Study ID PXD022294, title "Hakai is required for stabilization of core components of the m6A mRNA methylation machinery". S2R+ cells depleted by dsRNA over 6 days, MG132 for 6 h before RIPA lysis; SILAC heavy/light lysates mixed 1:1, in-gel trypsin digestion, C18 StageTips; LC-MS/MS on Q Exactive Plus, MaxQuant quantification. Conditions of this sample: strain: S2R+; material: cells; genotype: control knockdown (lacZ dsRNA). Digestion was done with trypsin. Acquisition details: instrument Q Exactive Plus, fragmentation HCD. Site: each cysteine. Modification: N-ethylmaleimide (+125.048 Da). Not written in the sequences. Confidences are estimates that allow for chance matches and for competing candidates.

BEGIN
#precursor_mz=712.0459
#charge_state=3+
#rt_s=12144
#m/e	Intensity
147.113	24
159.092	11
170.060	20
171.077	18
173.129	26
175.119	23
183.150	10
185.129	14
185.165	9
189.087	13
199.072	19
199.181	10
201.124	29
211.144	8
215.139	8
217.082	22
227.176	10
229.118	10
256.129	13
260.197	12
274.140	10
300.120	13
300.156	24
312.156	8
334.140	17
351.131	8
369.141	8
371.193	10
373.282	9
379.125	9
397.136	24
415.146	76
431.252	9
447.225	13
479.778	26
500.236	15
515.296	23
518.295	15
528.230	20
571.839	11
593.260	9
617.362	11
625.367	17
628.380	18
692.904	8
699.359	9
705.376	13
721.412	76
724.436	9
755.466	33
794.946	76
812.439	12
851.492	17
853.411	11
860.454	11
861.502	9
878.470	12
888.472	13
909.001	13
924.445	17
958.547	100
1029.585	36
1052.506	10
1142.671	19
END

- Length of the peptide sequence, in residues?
  19 amino acid residues.

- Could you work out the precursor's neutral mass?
  The expression (m/z − 1.00728) × 3 evaluates to 2133.116 Da.

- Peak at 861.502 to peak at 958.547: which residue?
  The residue mass of proline (P) is 97.053, which matches the gap of 97.045.

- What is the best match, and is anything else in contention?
  ESTDLFGELLAPHVHDIIK
Estimated probability: 99%

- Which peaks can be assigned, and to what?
  147.11 [y1], 185.13 [LA internal], 189.09 [a2], 199.07 [b2-H2O], 199.18 [LL-CO internal], 201.12 [DL-CO internal], 217.08 [b2], 227.18 [LL internal], 229.12 [DL internal], 260.20 [y2], 300.12 [b3-H2O], 300.16 [GEL internal], 334.14 [FGE internal], 373.28 [y3], 415.15 [b4-H2O], 431.25 [y7 2+], 447.23 [LFGE internal], 479.78 [y8 2+], 515.30 [y9 2+], 528.23 [b5-H2O], 571.84 [y10 2+], 625.37 [y5], 628.38 [y11 2+], 692.90 [y12 2+], 699.36 [PHVHDI internal], 721.41 [y13 2+], 724.44 [y6], 794.95 [y14 2+], 851.49 [y15 2+], 861.50 [y7], 909.00 [y16 2+], 958.55 [y8], 1029.59 [y9], 1142.67 [y10]
Likely interfering peptide: SSVVQAFLGEMEK (2+), giving 274.14 [b3], 593.26 [y5], 853.41 [y7], 924.45 [y8], 1052.51 [y9]